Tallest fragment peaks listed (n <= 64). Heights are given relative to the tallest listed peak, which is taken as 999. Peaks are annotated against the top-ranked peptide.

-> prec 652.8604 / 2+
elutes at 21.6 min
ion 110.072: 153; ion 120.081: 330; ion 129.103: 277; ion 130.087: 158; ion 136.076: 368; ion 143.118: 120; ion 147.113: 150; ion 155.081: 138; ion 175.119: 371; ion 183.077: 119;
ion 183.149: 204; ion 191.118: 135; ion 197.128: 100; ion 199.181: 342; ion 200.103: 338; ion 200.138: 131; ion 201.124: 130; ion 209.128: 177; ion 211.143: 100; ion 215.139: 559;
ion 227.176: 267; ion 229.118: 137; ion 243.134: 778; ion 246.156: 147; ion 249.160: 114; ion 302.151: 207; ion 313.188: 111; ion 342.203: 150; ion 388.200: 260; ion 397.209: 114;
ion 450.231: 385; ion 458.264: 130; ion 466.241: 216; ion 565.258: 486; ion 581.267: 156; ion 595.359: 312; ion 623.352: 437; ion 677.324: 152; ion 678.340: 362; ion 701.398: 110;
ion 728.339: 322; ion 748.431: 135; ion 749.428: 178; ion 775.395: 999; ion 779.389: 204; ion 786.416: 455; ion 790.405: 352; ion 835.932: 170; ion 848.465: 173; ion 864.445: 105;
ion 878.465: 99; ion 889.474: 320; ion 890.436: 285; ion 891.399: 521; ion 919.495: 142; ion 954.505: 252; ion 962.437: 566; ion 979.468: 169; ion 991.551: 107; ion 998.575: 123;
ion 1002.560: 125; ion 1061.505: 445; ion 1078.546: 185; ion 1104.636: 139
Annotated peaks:
- 120.08: imm(F)
- 129.10: y1-H2O
- 130.09: y1-NH3
- 147.11: y1
- 199.18: a2
- 227.18: b2
- 388.20: y7-H2O++
- 397.21: y7++
- 458.26: y4
- 775.40: y7-H2O
- 864.45: y8
- 962.44: y9-NH3
- 979.47: y9
- 1061.51: y10-NH3
- 1078.55: y10
ID: LLVDATFSPVDK (99%)
Calculated mass: 1303.7024 Da; Taxon: Vibrio cholerae; Neutral mass: 1303.706 Da; Order not fixed by the main ion series: T6-S8, P9-D11

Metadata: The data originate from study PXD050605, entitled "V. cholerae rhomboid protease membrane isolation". Origin (species): Vibrio cholerae O1 biovar El Tor str. N16961. Recorded for this sample: strain: N16961; material: membrane fraction; fraction: gel band 10. Digested with trypsin. What were the spectra measured on? Orbitrap Fusion Lumos.